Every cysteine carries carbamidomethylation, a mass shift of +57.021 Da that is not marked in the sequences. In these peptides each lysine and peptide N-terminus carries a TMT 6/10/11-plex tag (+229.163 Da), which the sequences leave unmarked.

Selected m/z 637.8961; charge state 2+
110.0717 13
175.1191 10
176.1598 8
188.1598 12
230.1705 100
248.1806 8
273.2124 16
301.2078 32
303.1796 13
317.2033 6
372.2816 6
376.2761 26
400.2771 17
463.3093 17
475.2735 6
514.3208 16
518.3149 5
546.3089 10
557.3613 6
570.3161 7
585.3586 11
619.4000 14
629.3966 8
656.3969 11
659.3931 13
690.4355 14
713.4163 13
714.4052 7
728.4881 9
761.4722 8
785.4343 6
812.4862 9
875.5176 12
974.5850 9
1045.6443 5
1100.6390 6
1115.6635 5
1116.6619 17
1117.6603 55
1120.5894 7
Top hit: AVNAAGVSK - 99%
Modifications: only the fixed ones
Monoisotopic mass: 1273.7760 Da
Error: +1.3 ppm
Protein match: Titin (TTN, Q8WZ42)
Species: Homo sapiens
Order taken from the database: none
Peak annotations: 230.1705 is intact tag, 273.2124 is a1, 301.2078 is b1, 372.2816 is a2, 376.2761 is y1, 400.2771 is b2, 463.3093 is y2, 514.3208 is b3, 557.3613 is a4, 585.3586 is b4, 619.4000 is y4, 656.3969 is b5, 690.4355 is y5, 713.4163 is b6, 761.4722 is y6, 812.4862 is b7, 875.5176 is y7, 974.5850 is y8

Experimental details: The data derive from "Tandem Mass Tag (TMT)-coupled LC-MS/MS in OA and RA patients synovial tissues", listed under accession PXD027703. The sample originates from Homo sapiens. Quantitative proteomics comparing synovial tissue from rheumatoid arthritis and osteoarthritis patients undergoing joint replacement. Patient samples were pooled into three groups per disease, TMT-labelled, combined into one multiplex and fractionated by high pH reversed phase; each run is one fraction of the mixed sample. Experimental condition: run type: fraction series; material: synovial tissue; mixed groups: rheumatoid arthritis pools and osteoarthritis pools; extract: high pH reversed-phase peptide fraction. Protease used: trypsin. Spectra were acquired by HCD fragmentation; the instrument was Q Exactive.